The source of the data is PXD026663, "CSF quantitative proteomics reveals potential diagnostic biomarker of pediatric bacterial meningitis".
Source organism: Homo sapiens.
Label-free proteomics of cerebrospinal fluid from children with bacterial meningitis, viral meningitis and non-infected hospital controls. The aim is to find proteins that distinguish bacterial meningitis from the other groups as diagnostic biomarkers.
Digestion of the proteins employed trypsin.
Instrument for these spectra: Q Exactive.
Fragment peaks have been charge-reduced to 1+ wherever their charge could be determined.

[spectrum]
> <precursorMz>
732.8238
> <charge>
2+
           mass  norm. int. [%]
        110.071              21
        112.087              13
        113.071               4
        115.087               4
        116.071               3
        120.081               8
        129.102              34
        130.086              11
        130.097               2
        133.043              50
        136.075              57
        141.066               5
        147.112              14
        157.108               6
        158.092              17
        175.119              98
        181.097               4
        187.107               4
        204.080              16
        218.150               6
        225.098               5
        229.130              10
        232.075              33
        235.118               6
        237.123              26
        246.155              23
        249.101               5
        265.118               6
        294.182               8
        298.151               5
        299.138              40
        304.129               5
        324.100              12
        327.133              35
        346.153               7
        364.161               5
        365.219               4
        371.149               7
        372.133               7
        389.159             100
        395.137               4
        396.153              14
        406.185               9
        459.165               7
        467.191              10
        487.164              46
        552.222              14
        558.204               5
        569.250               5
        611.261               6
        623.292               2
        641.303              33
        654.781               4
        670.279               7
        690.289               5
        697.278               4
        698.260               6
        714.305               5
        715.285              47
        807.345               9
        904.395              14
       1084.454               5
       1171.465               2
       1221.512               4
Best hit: [+57.0215]-VSHSEDDC[+57.0215]LAFK [doubtful, 30%]
Neutral mass: 1463.633 Da
Assigned peaks: {"110.071": "H immonium", "120.081": "F immonium", "129.102": "a1", "130.086": "y1-NH3", "133.043": "C(cam) immonium", "147.112": "y1", "294.182": "y2", "365.219": "y3", "611.261": "y10²⁺", "654.781": "y11²⁺", "1084.454": "y9", "1171.465": "b10", "1221.512": "y10"}